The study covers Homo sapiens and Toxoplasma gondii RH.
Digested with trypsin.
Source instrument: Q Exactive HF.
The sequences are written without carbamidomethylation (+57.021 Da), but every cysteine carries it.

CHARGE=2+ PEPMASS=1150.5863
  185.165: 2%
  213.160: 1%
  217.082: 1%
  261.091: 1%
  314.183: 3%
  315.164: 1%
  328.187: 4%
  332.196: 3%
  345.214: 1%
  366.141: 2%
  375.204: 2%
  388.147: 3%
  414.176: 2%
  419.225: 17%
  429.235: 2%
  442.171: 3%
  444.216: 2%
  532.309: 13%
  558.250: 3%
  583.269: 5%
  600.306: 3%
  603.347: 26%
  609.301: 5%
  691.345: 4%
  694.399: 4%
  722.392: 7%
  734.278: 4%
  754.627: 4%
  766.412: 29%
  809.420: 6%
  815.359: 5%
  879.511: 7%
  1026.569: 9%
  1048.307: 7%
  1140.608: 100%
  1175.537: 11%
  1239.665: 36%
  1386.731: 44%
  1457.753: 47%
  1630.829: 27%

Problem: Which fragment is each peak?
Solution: 185.165 [a2+]; 213.160 [b2+]; 217.082 [internal DT]; 314.183 [y3-H2O+]; 315.164 [y3-NH3+]; 328.187 [b3+]; 332.196 [y3+]; 375.204 [internal AFVG]; 388.147 [internal DTNG]; 419.225 [y4+]; 429.235 [b4+]; 532.309 [y5+]; 583.269 [b6-NH3+]; 600.306 [b6+]; 603.347 [y6+]; 766.412 [y7+]; 1026.569 [y9+]; 1140.608 [y11+]; 1239.665 [y12+]; 1386.731 [y13+]

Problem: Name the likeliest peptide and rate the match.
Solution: IVDTNGAGDAFVGGFLYALSQGK (prob. 99%)

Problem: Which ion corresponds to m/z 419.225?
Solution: You are looking at y4+ at m/z 419.225, which corresponds to the last 4 residues (SQGK), charge 1+.

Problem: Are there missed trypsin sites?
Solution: No.

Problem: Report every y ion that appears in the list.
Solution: y3, y4, y5, y6, y7, y9, y11, y12 and y13.